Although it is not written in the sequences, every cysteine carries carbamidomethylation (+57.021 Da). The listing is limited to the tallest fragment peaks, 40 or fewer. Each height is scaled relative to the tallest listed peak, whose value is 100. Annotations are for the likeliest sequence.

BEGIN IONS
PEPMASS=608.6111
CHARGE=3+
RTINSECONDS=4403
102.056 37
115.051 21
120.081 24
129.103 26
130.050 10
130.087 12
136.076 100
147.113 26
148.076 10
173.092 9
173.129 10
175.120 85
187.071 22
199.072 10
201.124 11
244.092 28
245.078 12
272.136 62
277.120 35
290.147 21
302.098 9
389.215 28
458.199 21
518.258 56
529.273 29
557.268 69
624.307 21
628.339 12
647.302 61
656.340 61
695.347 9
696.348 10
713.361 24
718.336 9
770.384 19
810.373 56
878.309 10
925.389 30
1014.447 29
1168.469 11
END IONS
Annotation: 175.12 [y1+] | 290.15 [y2+] | 389.22 [y3+] | 518.26 [y4+] | 647.30 [y5+] | 810.37 [y6+] | 925.39 [y7+] | 1168.47 [y10+] | 272.14 [b2+] | 458.20 [b4+] | 557.27 [b5+] | 656.34 [b6+] | 713.36 [b7+] | 770.38 [b8+] | 1014.45 [b10+] | 695.35 [b7-H2O+] | 529.27 [a5+] | 628.34 [a6+] | 115.05 [internal GG] | 187.07 [internal EG] | 244.09 [internal GGE] | 245.08 [internal N[Deamidated]E] | 302.10 [internal N[Deamidated]EG] | 102.06 [imm E] | 136.08 [imm Y]
Possible peptides: {"RN[Deamidated]EGVVGGEDYEEVDR": "99%"}
Formula: C74H114N22O32
Calculated monoisotopic mass: 1822.7970 Da
Precursor error: +8.0 ppm
Intensity explained: 80%
Cleavages seen: 13 of 15
Observed mass: 1822.811 Da

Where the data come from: The sample analysed here came from Homo sapiens. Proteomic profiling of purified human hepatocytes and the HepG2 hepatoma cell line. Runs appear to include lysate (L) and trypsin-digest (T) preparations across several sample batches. Recorded for this sample: method: Q Exactive, LC-MS/MS. The digest was prepared with trypsin. MS2 fragmentation method: HCD.